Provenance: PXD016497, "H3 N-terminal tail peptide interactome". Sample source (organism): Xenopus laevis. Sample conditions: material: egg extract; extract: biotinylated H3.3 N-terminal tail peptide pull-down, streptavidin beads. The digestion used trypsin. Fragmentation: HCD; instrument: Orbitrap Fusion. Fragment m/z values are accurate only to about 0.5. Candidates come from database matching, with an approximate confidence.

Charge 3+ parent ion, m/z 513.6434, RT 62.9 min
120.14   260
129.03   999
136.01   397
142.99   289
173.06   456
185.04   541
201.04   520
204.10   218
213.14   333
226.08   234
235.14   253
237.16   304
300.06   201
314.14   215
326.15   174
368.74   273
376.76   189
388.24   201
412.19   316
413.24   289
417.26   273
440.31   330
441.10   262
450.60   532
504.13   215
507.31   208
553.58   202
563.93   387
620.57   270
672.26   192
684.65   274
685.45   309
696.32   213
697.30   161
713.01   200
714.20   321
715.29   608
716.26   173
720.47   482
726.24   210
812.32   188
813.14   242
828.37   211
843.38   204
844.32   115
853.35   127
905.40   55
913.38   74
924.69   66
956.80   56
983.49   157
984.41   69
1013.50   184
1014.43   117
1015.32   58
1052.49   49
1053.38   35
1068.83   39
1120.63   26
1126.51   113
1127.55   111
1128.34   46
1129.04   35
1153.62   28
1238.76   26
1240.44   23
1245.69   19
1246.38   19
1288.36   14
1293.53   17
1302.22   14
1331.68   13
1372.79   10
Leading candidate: VAEILGIKPTELAGK
Match confidence: confident, 99%
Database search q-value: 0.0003
Observed mass: 1537.908 Da
Order not shown by the fragments: A2-E3, P9-E11, L12-A13, G14-K15
Peaks accounted for: y(1)-H2O at 129.03 | a(2) at 142.99 | y(2) at 204.10 | b(3) at 300.06 | y(4) at 388.24 | y(10)^2+ at 507.31 | y(11)^2+ at 563.93 | y(12)^2+ at 620.57 | b(7) at 696.32 | y(7) at 715.29 | y(7) iso1 at 716.26 | y(14)^2+ at 720.47 | y(8) at 843.38 | y(8) iso1 at 844.32 | y(9) at 956.80 | y(10) at 1013.50 | y(10) iso1 at 1014.43 | y(11) at 1126.51